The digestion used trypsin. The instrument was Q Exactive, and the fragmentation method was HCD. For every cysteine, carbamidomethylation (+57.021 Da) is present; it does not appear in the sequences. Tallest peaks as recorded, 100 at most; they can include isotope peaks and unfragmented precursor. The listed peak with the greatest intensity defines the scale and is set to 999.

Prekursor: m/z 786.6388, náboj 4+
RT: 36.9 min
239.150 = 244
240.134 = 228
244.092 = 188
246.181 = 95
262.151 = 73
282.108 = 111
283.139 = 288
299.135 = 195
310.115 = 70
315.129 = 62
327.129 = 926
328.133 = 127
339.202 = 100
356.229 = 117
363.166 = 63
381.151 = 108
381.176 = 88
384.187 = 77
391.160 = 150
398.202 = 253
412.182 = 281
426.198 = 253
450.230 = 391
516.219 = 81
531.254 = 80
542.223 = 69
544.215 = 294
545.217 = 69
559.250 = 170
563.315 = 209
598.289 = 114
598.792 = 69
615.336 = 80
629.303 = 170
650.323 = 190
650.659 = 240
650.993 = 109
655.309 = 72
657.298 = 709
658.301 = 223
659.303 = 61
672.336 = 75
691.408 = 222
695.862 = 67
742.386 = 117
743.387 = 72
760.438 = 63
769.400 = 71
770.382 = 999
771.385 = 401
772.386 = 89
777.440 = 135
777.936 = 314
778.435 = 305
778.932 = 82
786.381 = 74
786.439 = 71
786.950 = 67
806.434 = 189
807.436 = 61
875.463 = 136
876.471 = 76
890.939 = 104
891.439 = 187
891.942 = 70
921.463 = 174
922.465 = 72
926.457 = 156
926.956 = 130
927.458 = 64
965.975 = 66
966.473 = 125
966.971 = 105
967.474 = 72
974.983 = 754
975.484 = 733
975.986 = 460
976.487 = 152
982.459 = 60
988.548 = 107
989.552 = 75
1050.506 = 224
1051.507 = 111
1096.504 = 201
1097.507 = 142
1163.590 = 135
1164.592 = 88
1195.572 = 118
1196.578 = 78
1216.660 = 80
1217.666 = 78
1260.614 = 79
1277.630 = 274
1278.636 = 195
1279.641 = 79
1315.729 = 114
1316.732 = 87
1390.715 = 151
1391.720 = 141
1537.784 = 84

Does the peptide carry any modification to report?
Negative.

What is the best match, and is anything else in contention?
AHGDYILPDNVPANEFLNLEDDKISTSR
Chance of being right: 0.99

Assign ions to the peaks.
770.382 b7+; 327.129 int PDN; 974.983 y17++; 975.484 y17++ iso1; 657.298 b6+; 975.986 y17++ iso2; 771.385 b7+ iso1; 450.230 y4+; 544.215 b5+; 283.139 int PAN; 412.182 int PANE; 1277.630 y11+; 426.198 int PDNV; 650.659 y17+++ iso1; 1050.506 y9+; 658.301 b6+ iso1; 691.408 y6+; 563.315 y5+; 1096.504 b10+; 1278.636 y11+ iso1; 650.323 y17+++; 806.434 y7+; 244.092 int NE; 891.439 y15++ iso1; 921.463 y8+; 559.250 int PANEF; 629.303 a6+; 926.457 y16++; 976.487 y17++ iso3; 1390.715 y12+; 391.160 int NEF; 1097.507 b10+ iso1; 1391.720 y12+ iso1; 1163.590 y10+; 926.956 y16++ iso1; 328.133 int PDN iso1; 966.473 y17-NH3++; 1195.572 b11+; 742.386 a7+; 598.289 b11++; 1051.507 y9+ iso1; 650.993 y17+++ iso2; 381.151 b4+; 966.971 y17-NH3++ iso1; 890.939 y15++; 772.386 b7+ iso2; 1164.592 y10+ iso1; 1537.784 y13+; 516.219 a5+; 1260.614 y11-NH3+; 1279.641 y11+ iso2; 1196.578 b11+ iso1; 672.336 int PANEFL; 262.151 y2+; 743.387 a7+ iso1; 967.474 y17-NH3++ iso2; 922.465 y8+ iso1; 769.400 y13++; 891.942 y15++ iso2; 310.115 int HGD; 598.792 b11++ iso1; 545.217 b5+ iso1; 695.862 y12++; 965.975 y17-H2O++; 927.458 y16++ iso2; 315.129 int ANE; 659.303 b6+ iso2; 807.436 y7+ iso1; 982.459 b9+

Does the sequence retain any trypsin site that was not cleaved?
missed=1; after K23.

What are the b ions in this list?
b4, b5, b6, b7, b9, b10 and b11.

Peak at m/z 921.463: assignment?
m/z 921.463 is due to y8+, that is, the last 8 residues (DDKISTSR), charge 1+.